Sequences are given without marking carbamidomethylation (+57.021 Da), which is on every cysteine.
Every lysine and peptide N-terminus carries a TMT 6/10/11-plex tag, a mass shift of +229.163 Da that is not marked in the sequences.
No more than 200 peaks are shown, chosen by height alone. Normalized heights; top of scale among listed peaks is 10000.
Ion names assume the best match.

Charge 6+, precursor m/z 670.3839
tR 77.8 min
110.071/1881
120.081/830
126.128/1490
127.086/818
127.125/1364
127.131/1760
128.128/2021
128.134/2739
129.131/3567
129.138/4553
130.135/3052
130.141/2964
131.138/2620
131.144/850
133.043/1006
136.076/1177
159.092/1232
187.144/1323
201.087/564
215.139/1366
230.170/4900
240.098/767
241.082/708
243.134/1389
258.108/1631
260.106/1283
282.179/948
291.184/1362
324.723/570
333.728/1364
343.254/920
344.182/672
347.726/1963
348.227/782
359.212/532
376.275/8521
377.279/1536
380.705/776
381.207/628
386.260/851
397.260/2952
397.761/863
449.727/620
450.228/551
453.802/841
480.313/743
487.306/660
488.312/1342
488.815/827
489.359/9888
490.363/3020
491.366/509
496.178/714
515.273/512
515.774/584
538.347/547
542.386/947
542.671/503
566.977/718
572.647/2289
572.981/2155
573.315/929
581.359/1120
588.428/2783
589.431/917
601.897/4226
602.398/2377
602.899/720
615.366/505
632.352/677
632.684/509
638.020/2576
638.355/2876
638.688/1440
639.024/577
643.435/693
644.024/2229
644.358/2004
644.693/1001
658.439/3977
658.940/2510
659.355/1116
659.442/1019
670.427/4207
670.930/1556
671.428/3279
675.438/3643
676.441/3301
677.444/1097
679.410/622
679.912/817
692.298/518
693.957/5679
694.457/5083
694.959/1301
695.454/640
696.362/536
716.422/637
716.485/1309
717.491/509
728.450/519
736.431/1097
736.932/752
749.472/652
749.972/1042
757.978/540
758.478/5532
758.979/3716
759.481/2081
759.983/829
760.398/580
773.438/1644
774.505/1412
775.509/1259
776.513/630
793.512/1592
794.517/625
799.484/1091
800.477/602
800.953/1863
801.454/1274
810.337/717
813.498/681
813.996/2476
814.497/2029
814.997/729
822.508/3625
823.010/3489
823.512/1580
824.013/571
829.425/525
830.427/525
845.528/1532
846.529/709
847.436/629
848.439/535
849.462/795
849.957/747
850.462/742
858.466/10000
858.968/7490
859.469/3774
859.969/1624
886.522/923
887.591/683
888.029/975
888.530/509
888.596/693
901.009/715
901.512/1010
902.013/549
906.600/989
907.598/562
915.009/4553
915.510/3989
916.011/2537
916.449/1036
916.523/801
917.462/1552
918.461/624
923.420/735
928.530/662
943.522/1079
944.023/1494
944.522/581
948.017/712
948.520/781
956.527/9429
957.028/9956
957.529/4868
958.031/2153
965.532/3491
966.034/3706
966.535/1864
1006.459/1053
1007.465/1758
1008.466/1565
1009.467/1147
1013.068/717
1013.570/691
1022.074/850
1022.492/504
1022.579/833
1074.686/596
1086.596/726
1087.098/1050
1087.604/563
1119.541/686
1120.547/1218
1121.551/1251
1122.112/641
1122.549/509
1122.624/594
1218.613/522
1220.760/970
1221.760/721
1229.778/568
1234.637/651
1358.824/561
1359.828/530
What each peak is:
- 376.28: y1 +K
- 489.36: y2 +I
- 588.43: y3 +V
- 716.49: y4 +Q
- 845.53: y5 +E
- 601.90: y6(2+) +K
- 658.44: y7(2+) +L
- 693.96: y8(2+) +A
- 758.48: y9(2+) +E
- 822.51: y10(2+) +Q
- 888.03: y11(2+) +M
- 343.25: b1 +I
- 480.31: b2 +H
- 581.36: b3 +T
- 291.18: b3(2+)
- 347.73: b4(2+) +I
- 793.51: b5 +V
- 397.26: b5(2+)
- 906.60: b6 +I
- 453.80: b6(2+)
- 1220.76: b9 +SVQ
- 679.41: b10(2+) +H
- 736.43: b11(2+) +N
- 800.95: b12(2+) +E
- 858.47: b13(2+) +D
- 572.65: b13(3+)
- 915.01: b14(2+) +I
- 965.53: b15(2+) +T
- 644.02: b15(3+)
- 1022.07: b16(2+) +L
- 1086.60: b17(2+) +E
- 1122.11: b18(2+) +A
- 749.47: y9-18(2+)
- 749.97: y9-17(2+)
- 813.50: y10-18(2+)
- 814.00: y10-17(2+)
- 282.18: b3-18(2+)
- 488.31: b7-18(2+)
- 1074.69: b8-18
- 956.53: b15-18(2+)
- 1013.07: b16-18(2+)
- 187.14: int. TI-28
- 201.09: int. EA
- 215.14: int. TI
- 240.10: int. QE-18
- 243.13: int. LE
- 258.11: int. QE
- 260.11: int. MQ
- 344.18: int. TLE
- 487.31: int. KE
- 496.18: int. HNED
- 542.39: int. ALK
- 615.37: int. KEQ
- 671.43: int. EALK
- 728.45: int. LKEQ
- 110.07: imm. H
- 230.17: cleaved tag
- 126.13: tag reporter
- 127.13: tag reporter
- 127.13: tag reporter
- 128.13: tag reporter
- 128.13: tag reporter
- 129.13: tag reporter
- 129.14: tag reporter
- 130.14: tag reporter
- 130.14: tag reporter
- 131.14: tag reporter
- 131.14: tag reporter
- 348.23: b4(2+) M+1
- 377.28: y1 M+1
- 397.76: b5(2+) M+1
- 488.82: b7-18(2+) M+1
- 490.36: y2 M+1
- 491.37: y2 M+2
- 572.98: b13(3+) M+1
- 573.32: b13(3+) M+2
- 589.43: y3 M+1
- 602.40: y6(2+) M+1
- 602.90: y6(2+) M+2
- 644.36: b15(3+) M+1
- 644.69: b15(3+) M+2
- 658.94: y7(2+) M+1
- 659.44: y7(2+) M+2
- 679.91: b10(2+) M+1
- 694.46: y8(2+) M+1
- 694.96: y8(2+) M+2
- 717.49: y4 M+1
- 736.93: b11(2+) M+1
- 758.98: y9(2+) M+1
- 759.48: y9(2+) M+2
- 759.98: y9(2+) M+3
- 794.52: b5 M+1
- 801.45: b12(2+) M+1
- 814.50: y10-17(2+) M+1
- 815.00: y10-17(2+) M+2
- 823.01: y10(2+) M+1
- 823.51: y10(2+) M+2
- 824.01: y10(2+) M+3
- 846.53: y5 M+1
- 858.97: b13(2+) M+1
- 859.47: b13(2+) M+2
- 859.97: b13(2+) M+3
- 888.53: y11(2+) M+1
- 907.60: b6 M+1
- 915.51: b14(2+) M+1
- 916.01: b14(2+) M+2
- 957.03: b15-18(2+) M+1
- 957.53: b15-18(2+) M+2
- 958.03: b15-18(2+) M+3
- 966.03: b15(2+) M+1
- 966.54: b15(2+) M+2
- 1013.57: b16-18(2+) M+1
- 1022.58: b16(2+) M+1
- 1087.10: b17(2+) M+1
- 1087.60: b17(2+) M+2
- 1221.76: b9 M+1
Proposed sequence: IHTIVISVQHNEDITLEAMQEALKEQVIK
Probability correct: 0.99
Other contenders: none
Modifications: only the fixed ones | Molecular formula: C170[13C]12H305N42[15N]3O53S | Calculated monoisotopic mass: 4016.2589 Da | Bond coverage: 26 of 28 | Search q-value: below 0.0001 | From protein: S-adenosylmethionine synthase isoform type-1 (Mat1a, Q91X83) | Species: Mus musculus | Observed mass: 4016.260 Da

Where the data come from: Derived from Mus musculus. Recorded for this sample: strain: C57BL/6N; sex: male and female mixed in TMT set. Peptides were generated by digestion with trypsin. Precursors were fragmented using HCD; instrument: Orbitrap Exploris 240.